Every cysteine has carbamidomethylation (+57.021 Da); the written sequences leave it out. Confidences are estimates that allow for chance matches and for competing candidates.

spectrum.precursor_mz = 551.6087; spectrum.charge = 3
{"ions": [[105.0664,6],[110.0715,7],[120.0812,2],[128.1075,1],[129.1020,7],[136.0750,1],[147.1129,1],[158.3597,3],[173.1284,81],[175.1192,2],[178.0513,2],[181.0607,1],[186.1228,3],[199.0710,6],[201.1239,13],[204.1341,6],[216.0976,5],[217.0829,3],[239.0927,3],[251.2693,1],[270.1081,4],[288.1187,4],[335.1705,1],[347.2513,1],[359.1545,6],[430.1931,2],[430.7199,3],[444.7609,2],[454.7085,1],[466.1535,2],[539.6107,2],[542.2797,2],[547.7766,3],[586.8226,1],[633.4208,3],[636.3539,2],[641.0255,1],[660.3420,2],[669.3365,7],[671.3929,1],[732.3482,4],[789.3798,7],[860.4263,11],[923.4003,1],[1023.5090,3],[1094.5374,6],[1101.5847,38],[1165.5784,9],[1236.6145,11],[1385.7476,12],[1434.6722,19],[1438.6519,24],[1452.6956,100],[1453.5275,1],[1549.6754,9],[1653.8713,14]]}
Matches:
- SIDTAAAYKNEEGVGK	99%
Elemental formula: C70H113N19O27
Precursor mass error: -0.6 ppm
Bonds covered: 10 of 15
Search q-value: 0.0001
Precursor neutral mass: 1651.804 Da
Assignments: 147.11 is y1, 204.13 is y2, 732.35 is y7, 430.72 is y8²⁺, 1023.51 is y9, 1094.54 is y10, 547.78 is y10²⁺, 1165.58 is y11, 1236.61 is y12, 669.34 is y13²⁺, 1452.70 is y14, 201.12 is b2, 129.10 is y1-H2O, 186.12 is y2-H2O, 660.34 is y13-H2O²⁺, 1434.67 is y14-H2O, 173.13 is a2, 199.07 is DT-H2O internal, 217.08 is DT internal, 270.11 is DTA-H2O internal, 288.12 is DTA internal, 359.15 is DTAA internal, 136.08 is Y immonium

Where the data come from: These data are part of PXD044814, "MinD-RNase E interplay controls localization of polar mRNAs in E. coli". Taxonomy: Escherichia coli. The study asks which proteins localize E. coli mRNAs to the cell poles. Polar transcripts tagged with MS2 binding sites, or an untagged binding-site control, were expressed in a minicell-producing strain. Proteins bound to MS2-GFP were pulled down from purified minicells with anti-GFP and identified by LC-MS/MS. Digested with trypsin. Instrument | Q Exactive Plus. Fragment peaks have been charge-reduced to 1+ wherever their charge could be determined.